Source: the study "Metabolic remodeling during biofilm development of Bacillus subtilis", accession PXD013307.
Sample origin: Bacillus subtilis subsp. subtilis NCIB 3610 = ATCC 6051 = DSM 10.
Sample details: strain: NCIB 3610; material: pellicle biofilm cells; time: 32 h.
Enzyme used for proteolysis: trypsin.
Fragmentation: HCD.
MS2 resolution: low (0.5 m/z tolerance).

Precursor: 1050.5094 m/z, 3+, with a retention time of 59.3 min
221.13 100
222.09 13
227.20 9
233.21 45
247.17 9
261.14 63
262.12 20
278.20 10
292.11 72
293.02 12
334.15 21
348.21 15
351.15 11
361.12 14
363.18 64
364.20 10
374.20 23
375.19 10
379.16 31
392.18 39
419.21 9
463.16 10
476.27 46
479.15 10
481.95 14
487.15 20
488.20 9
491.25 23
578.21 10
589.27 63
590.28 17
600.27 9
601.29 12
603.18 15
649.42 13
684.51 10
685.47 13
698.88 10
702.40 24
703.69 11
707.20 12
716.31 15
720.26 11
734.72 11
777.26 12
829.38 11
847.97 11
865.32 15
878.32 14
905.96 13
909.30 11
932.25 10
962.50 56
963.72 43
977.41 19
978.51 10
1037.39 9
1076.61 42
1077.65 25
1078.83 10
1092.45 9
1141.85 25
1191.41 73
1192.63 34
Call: GYASPYMVTDSDKMEAVLDNPYILITDK
How sure: 0.90
Runners-up: none in contention
Modifications: none | Chemical formula: C140H217N31O47S2 | Share of listed intensity explained: 51% | Backbone bonds with an ion: 12 of 27
Peak labels:
221.13 → b2
262.12 → y2
292.11 → b3
351.15 → a4
361.12 → b4-H2O
363.18 → y3
364.20 → y3 13C
379.16 → b4
476.27 → y4
481.95 → y8++
589.27 → y5
590.28 → y5 13C
702.40 → y6
829.38 → b15-H2O++
932.25 → y16++
962.50 → y8
977.41 → y26+++
1037.39 → b19++
1076.61 → y9
1077.65 → y9 13C
1191.41 → y10